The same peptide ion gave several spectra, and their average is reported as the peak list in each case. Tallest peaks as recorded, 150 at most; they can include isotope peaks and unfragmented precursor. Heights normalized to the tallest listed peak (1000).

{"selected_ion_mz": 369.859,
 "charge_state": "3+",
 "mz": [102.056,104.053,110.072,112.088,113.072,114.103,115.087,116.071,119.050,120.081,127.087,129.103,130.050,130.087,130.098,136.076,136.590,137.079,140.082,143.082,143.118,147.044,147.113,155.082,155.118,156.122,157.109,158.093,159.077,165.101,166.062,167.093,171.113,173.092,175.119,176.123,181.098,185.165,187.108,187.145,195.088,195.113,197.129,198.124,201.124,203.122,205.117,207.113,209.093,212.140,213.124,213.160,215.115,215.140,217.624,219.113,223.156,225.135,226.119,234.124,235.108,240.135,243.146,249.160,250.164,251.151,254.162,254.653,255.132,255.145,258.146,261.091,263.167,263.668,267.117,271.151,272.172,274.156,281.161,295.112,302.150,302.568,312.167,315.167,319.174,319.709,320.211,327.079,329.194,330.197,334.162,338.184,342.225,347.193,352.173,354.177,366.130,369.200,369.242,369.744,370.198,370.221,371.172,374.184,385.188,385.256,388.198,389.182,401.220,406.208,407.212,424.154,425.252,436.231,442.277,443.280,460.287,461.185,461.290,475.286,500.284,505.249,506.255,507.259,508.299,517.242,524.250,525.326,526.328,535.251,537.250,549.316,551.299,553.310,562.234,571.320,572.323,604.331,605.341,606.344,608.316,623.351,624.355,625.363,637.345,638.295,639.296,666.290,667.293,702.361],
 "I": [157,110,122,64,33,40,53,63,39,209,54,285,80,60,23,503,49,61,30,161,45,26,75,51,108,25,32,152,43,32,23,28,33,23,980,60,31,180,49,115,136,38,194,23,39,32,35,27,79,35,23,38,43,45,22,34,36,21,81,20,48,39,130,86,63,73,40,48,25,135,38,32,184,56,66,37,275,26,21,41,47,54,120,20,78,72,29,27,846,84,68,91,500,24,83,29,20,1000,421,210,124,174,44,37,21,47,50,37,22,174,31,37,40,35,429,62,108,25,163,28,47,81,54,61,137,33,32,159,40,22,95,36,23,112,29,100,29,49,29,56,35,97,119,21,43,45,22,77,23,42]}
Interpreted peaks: 175.119 is y1 +R, 272.172 is y2 +P, 136.590 is y2 2+, 329.194 is y3 +G, 165.101 is y3 2+, 442.277 is y4 +L, 571.320 is y5 +E, 702.361 is y6 +M, 243.146 is b2 +NK, 406.208 is b3 +Y, 537.250 is b4 +M, 666.290 is b5 +E, 157.109 is y1-H2O, 158.093 is y1-NH3, 254.162 is y2-H2O, 255.145 is y2-NH3, 312.167 is y3-NH3, 425.252 is y4-NH3, 553.310 is y5-H2O, 225.135 is b2-H2O, 226.119 is b2-NH3, 113.072 is b2-H2O 2+, 388.198 is b3-H2O, 389.182 is b3-NH3, 638.295 is a5, 127.087 is internal GP-CO, 143.118 is internal LG-CO, 155.082 is internal GP, 171.113 is internal LG, 261.091 is internal ME, 267.117 is internal YM-CO, 295.112 is internal YM, 424.154 is internal YME, 102.056 is immonium E, 104.053 is immonium M, 112.088 is immonium R-NH3, 136.076 is immonium Y, 137.079 is immonium Y isotope, 176.123 is y1 isotope, 330.197 is y3 isotope, 407.212 is b3 isotope, 443.280 is y4 isotope, 572.323 is y5 isotope, 639.296 is a5 isotope, 667.293 is b5 isotope
ID: NKYMELGPR, 99%
Modified residues: none | Calculated mass: 1106.5543 Da | Source protein: Fumarate reductase flavoprotein subunit (frdA, P00363) | Protein positions: 280-288 | Order not fixed by the main ion series: N1-K2

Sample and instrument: The origin of the sample is Escherichia coli. Fragmentation | HCD.